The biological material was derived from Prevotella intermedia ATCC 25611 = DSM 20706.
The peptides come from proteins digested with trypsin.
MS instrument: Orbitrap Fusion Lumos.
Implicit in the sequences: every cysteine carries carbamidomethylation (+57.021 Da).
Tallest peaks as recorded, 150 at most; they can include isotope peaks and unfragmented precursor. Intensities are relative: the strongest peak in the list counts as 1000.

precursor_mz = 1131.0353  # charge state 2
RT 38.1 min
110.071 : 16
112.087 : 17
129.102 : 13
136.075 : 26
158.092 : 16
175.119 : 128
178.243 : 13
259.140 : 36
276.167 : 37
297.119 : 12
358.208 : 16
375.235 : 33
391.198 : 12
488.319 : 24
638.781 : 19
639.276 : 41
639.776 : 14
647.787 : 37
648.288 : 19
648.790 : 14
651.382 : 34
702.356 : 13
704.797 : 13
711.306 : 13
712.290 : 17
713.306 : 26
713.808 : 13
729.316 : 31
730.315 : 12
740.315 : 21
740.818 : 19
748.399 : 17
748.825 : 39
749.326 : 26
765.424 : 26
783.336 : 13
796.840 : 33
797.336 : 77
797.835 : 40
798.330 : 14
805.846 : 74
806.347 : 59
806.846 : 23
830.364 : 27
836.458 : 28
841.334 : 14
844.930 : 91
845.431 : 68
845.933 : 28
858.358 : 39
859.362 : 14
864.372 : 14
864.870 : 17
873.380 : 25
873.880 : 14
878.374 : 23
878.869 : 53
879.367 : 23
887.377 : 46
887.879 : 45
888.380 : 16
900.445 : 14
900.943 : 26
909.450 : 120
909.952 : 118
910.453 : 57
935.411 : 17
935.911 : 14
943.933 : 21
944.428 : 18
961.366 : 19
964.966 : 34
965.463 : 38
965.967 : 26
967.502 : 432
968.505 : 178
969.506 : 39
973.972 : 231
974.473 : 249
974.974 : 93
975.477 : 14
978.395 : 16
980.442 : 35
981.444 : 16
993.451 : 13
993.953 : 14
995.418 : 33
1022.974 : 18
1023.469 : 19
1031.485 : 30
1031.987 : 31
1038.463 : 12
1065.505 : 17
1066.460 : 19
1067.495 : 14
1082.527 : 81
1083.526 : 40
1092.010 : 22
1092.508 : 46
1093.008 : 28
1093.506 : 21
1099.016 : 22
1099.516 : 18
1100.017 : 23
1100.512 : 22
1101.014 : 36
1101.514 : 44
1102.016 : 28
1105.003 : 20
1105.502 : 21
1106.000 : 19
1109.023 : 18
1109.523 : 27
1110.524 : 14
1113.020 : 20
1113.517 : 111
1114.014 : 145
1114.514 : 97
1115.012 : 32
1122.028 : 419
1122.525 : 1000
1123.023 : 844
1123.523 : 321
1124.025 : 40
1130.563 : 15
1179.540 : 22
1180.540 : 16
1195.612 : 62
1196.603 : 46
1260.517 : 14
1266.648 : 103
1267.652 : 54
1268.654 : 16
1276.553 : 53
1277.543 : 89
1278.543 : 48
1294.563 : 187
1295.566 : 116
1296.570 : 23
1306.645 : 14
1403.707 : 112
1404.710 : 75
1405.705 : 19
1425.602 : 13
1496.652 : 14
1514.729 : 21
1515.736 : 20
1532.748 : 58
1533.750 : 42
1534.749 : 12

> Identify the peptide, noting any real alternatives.
#1 QADEEREHALDMANYLVTR, 0.99

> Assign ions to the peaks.
1122.53 [precursor-NH3^2] | 1123.02 [precursor-NH3^2 M+1] | 967.50 [y8] | 1122.03 [precursor-H2O^2] | 1123.52 [precursor-NH3^2 M+2] | 974.47 [y16^2 M+1] | 973.97 [y16^2] | 1294.56 [b11] | 968.51 [y8 M+1] | 175.12 [y1] | 909.45 [y15^2] | 909.95 [y15^2 M+1] | 1295.57 [b11 M+1] | 1403.71 [y12] | 1266.65 [y11] | 974.97 [y16^2 M+2] | 844.93 [y14^2] | 1277.54 [b11-NH3] | 1082.53 [y9] | 797.34 [b14-NH3^2] | 1404.71 [y12 M+1] | 805.85 [b14^2] | 845.43 [y14^2 M+1] | 1195.61 [y10] | 806.35 [b14^2 M+1] | 1532.75 [y13] | 910.45 [y15^2 M+2] | 1267.65 [y11 M+1] | 878.87 [b15-NH3^2] | 1276.55 [b11-H2O] | 1278.54 [b11-NH3 M+1] | 887.38 [b15^2] | 887.88 [b15^2 M+1] | 1533.75 [y13 M+1] | 639.28 [b11-NH3^2] | 797.84 [b14-NH3^2 M+1] | 1083.53 [y9 M+1] | 1124.03 [precursor-NH3^2 M+3] | 858.36 [b7] | 969.51 [y8 M+2] | 748.83 [b13^2] | 965.46 [y16-H2O^2 M+1] | 647.79 [b11^2] | 276.17 [y2] | 259.14 [y2-NH3] | 964.97 [y16-H2O^2] | 651.38 [y5] | 995.42 [b8] | 796.84 [b14-H2O^2] | 375.24 [y3] | 1031.99 [y17^2 M+1] | 729.32 [b6] | 1031.49 [y17^2] | 836.46 [y7] | 845.93 [y14^2 M+2] | 830.36 [a7] | 765.42 [y6] | 136.08 [imm(Y)] | 749.33 [b13^2 M+1] | 713.31 [b12^2] | 900.94 [y15-NH3^2] | 965.97 [y16-H2O^2 M+2] | 488.32 [y4] | 879.37 [b15-NH3^2 M+1] | 1296.57 [b11 M+2] | 878.37 [b15-H2O^2] | 806.85 [b14^2 M+2] | 1179.54 [b10] | 1514.73 [y13-H2O] | 740.32 [b13-NH3^2] | 1515.74 [y13-H2O M+1] | 740.82 [b13-NH3^2 M+1] | 648.29 [b11^2 M+1] | 1405.71 [y12 M+2] | 1066.46 [b9] | 638.78 [b11-H2O^2] | 1023.47 [y17-NH3^2 M+1] | 1022.97 [y17-NH3^2] | 712.29 [b6-NH3] | 935.41 [b16-NH3^2] | 1065.51 [y9-NH3] | 748.40 [y6-NH3] | 112.09 [imm(R-NH3)] | 1268.65 [y11 M+2] | 158.09 [y1-NH3] | 110.07 [imm(H)] | 1180.54 [b10 M+1] | 358.21 [y3-NH3] | 978.40 [b8-NH3] | 888.38 [b15^2 M+2] | 639.78 [b11-NH3^2 M+1] | 648.79 [b11^2 M+2] | 841.33 [b7-NH3] | 1496.65 [b13] | 993.95 [b17^2 M+1] | 975.48 [y16^2 M+3] | 798.33 [b14-NH3^2 M+2] | 935.91 [b16-NH3^2 M+1] | 900.45 [y15-H2O^2] | 859.36 [b7 M+1] | 704.80 [b12-NH3^2] | 993.45 [b17^2] | 702.36 [y12^2] | 711.31 [b6-H2O] | 713.81 [b12^2 M+1] | 1425.60 [b12] | 391.20 [int. NYL] | 1038.46 [a9] | 1534.75 [y13 M+2] | 297.12 [b3-H2O] | 730.32 [b6 M+1]

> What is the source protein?
Ferritin (CTI18_11170, A0A246ESF1), residues 47 to 65 (other genes whose proteins hold it: 5).

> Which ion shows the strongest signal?
The identity of the m/z 1122.525 peak is precursor-NH3^2: the whole peptide after loss of ammonia.

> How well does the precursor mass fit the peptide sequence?
Calculation gives m/z 1131.0344, hence an error of +0.8 ppm.

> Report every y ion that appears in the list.
y1, y2, y3, y4, y5, y6, y7, y8, y9, y10, y11, y12, y13, y14, y15, y16 and y17.